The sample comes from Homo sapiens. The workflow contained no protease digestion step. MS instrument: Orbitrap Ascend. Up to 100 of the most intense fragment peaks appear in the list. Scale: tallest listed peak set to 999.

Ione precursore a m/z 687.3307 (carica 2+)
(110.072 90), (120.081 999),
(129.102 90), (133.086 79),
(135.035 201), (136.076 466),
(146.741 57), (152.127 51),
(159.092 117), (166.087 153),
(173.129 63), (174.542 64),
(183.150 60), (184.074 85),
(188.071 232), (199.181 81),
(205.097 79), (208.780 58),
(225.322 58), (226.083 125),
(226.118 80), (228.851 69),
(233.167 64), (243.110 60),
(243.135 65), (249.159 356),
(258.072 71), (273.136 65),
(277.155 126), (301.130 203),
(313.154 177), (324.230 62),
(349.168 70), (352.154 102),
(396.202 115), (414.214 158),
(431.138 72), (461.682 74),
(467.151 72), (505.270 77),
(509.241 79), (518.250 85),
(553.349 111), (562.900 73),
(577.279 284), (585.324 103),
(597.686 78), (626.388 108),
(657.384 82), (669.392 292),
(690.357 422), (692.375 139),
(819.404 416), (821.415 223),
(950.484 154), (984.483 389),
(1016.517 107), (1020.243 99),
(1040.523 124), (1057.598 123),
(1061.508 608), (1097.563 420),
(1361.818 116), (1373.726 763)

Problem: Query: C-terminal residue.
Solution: F (phenylalanine).

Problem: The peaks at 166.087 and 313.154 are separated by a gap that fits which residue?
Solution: Measured gap 147.067 versus residue mass 147.068: a match to phenylalanine (F).

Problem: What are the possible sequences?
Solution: HYIYIENQFF
Certainty: 99%

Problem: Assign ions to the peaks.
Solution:
immonium F	120.081
b8	1061.508
immonium Y	136.076
b5	690.357
b6	819.404
b4	577.279
b2	301.130
y2	313.154
b3	414.214
y1	166.087
b3-H2O	396.202
immonium H	110.072
a2	273.136

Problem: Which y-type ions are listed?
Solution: y1 and y2.

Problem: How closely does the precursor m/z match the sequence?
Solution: Using the theoretical m/z of 687.3299, one obtains an error of +1.2 ppm.